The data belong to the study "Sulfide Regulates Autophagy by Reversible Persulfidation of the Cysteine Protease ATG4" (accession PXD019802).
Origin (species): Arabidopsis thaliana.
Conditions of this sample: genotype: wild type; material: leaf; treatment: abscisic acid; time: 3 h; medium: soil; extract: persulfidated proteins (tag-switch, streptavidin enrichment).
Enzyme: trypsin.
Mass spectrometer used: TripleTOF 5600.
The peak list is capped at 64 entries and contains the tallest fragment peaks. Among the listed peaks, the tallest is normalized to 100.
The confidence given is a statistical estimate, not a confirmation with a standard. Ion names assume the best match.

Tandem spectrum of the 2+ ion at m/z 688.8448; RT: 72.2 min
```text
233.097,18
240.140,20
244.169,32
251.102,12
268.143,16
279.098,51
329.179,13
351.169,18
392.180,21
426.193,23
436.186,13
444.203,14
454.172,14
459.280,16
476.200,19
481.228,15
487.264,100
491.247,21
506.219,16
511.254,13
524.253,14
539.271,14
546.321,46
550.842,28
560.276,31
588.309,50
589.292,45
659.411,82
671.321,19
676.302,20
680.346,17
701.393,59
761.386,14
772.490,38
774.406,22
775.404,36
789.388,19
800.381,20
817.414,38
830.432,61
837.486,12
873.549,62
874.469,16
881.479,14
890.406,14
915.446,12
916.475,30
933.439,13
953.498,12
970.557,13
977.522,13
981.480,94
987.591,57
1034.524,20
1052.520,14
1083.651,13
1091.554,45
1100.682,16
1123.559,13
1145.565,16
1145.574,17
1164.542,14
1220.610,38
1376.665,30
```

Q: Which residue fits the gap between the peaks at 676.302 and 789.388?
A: Gap of 113.086 observed, consistent with residue mass 113.084 for leucine or isoleucine (L/I).

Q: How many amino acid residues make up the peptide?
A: 14 residues.

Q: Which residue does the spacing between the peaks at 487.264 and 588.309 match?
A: The distance between the peaks is 101.045, which fits the residue mass of threonine (T), 101.048.

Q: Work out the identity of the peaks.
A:
- 487.26: y5
- 588.31: y6
- 701.39: y7
- 830.43: y8
- 977.52: y9
- 1034.52: y10
- 1091.55: y11
- 676.30: b7
- 789.39: b8
- 761.39: a8

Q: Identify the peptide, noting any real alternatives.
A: LGDGGFELTPGASR [high]

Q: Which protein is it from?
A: Pathogenesis-related protein 5 (At1g75040, P28493), residues 48 to 61; the same sequence is also encoded elsewhere (other genes: 1).

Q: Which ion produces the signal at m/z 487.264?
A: The peak at m/z 487.264 belongs to y5, i.e. the last 5 residues (PGASR), charge 1+.

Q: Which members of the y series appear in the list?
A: y5, y6, y7, y8, y9, y10 and y11.

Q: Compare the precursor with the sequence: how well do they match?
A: The calculated m/z equals 688.8439; accordingly, the error equals +1.3 ppm.